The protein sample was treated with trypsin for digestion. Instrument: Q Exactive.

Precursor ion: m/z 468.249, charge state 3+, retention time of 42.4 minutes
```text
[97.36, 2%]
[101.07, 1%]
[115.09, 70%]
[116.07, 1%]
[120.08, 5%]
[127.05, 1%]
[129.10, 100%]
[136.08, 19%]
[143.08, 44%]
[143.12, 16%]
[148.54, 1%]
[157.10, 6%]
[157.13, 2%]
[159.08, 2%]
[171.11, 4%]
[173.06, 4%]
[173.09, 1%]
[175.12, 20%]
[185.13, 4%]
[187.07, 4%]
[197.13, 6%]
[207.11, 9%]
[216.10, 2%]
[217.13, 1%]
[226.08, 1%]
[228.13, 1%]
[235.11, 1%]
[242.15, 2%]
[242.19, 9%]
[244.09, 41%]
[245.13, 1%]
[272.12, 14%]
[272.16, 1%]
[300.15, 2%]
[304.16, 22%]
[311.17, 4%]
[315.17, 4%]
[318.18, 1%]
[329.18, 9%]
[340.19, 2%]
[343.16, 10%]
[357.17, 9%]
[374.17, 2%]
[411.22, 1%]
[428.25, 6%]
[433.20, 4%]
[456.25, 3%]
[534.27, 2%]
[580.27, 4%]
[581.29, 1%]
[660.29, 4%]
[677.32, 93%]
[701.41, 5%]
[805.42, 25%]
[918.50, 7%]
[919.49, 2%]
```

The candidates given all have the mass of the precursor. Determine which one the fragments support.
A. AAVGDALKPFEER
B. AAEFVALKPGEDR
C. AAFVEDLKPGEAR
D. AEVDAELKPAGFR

Result: A, AAVGDALKPFEER. Matched fragment ions of the b and y series: 10 for A, 3 for B, 3 for C and 2 for D.

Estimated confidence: 99%
Identified fragments: 175.12 y1 | 304.16 y2 | 433.20 y3 | 580.27 y4 | 677.32 y5 | 805.42 y6 | 918.50 y7 | 581.29 y10^2 | 143.08 b2 | 242.15 b3 | 660.29 y5-NH3 | 115.09 a2 | 129.10 internal VG-CO | 143.12 internal AV-CO | 157.10 internal VG | 157.13 internal AL-CO | 159.08 internal DA-CO | 171.11 internal AV | 173.06 internal GD | 185.13 internal AL | 187.07 internal DA | 217.13 internal PF-CO | 228.13 internal AVG | 242.19 internal LK | 244.09 internal GDA | 245.13 internal PF | 272.12 internal VGD | 300.15 internal DAL | 343.16 internal AVGD | 357.17 internal GDAL | 374.17 internal PFE | 428.25 internal DALK | 120.08 imm(F)